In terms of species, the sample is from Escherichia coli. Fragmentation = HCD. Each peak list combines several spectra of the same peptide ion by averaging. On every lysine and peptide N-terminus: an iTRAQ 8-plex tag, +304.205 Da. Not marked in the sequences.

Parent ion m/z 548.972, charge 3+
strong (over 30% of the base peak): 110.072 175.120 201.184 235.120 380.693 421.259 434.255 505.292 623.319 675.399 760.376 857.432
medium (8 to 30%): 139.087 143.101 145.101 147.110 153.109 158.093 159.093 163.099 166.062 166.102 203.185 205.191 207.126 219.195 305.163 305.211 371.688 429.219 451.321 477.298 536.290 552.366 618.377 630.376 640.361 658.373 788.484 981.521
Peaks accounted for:
  175.120 y1
  421.259 y3
  536.290 y4
  623.319 y5
  760.376 y6
  380.693 y6++
  857.432 y7
  429.219 y7++
  434.255 b1
  505.292 b2
  618.377 b3
  675.399 b4
  788.484 b5
  158.093 y1-NH3
  305.163 y2-NH3
  371.688 y6-H2O++
  477.298 a2
  207.126 internal-PH-CO
  235.120 internal-PH
  110.072 immonium H
  305.211 cleaved tag
Best match: EALGLPHSDVFR
Match probability: 99%
Molecular formula: C67[13C]7H117N20[15N]O21 | Theoretical neutral mass: 1643.8938 Da | Backbone bonds with an ion: 10 of 11 | Protein: Aconitate hydratase B (acnB, P36683) | Organism: Escherichia coli | Order taken from the database: V10-F11